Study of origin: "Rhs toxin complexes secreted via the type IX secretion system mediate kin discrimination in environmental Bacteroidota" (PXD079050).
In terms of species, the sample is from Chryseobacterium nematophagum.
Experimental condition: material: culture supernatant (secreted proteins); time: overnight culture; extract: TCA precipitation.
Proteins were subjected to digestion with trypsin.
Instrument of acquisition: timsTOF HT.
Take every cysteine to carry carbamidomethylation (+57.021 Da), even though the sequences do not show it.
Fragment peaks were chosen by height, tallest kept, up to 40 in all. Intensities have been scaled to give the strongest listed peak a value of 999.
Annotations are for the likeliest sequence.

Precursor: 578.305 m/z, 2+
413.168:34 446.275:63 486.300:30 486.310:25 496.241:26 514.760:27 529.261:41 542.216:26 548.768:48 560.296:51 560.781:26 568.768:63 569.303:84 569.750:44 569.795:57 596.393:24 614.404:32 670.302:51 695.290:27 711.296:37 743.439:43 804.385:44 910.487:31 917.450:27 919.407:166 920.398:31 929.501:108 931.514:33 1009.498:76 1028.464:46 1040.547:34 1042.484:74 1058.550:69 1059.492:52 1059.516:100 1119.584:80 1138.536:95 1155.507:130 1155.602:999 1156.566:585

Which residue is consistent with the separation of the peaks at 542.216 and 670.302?
For a gap of 128.086, the match is lysine (K), with residue mass 128.095.

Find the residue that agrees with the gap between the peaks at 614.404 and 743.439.
The difference is 129.035, which corresponds to glutamate (E), residue mass 129.043.

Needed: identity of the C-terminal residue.
K = lysine.

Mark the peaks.
413.168: b(4), 486.300: y(4), 496.241: b(9)-H2O++, 542.216: b(5), 569.303: precursor-H2O++, 569.795: precursor-NH3++, 614.404: y(5), 670.302: b(6), 743.439: y(6), 929.501: y(8), 1009.498: b(9), 1040.547: y(9)-H2O, 1058.550: y(9), 1155.602: precursor

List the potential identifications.
PEGEEKPNKK
Estimated confidence: 99%

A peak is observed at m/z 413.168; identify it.
Assignment for m/z 413.168: b(4), i.e. the first 4 residues (PEGE), charge 1+.

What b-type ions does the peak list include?
b4, b5, b6 and b9.

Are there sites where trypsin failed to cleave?
Total missed: 1 (after K9).